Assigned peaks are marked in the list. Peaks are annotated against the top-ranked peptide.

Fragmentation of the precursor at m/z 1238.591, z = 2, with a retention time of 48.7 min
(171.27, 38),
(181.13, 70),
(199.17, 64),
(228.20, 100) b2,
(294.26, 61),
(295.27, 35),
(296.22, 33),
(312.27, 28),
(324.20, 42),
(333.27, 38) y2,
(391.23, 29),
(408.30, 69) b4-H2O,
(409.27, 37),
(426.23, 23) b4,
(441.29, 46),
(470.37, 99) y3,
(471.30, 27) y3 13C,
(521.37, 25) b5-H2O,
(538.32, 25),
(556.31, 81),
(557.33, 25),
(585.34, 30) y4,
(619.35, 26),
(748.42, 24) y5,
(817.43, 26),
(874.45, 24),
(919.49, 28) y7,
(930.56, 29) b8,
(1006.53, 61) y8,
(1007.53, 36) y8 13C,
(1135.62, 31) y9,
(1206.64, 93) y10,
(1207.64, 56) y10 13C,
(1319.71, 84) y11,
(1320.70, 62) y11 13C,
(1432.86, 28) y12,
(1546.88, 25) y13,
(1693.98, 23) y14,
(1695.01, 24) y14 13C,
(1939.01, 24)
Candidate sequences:
1. LNPTIEDFNIIAESGNYDHWK, probability 99%
Chemical formula: C112H162N28O36
Monoisotopic mass: 2475.1707 Da
Protein match: Uncharacterized protein LOC100576765 (LOC100576765, A0A7M7L384)
Residues the ladder does not order: L1-N2, P3-T4, I5-D7, G15-N16, W20-K21

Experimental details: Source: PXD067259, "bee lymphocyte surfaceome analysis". Species of origin: Apis mellifera. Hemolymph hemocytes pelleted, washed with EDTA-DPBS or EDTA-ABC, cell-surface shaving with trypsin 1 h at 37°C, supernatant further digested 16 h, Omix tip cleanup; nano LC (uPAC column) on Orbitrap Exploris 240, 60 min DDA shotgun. Conditions of this sample: material: hemocytes; extract: cell-surface tryptic shaving peptides. Proteins were cut into peptides with trypsin. The instrument in this experiment was Orbitrap Exploris 240; ions were fragmented by HCD. Fragment tolerance: 0.5 m/z.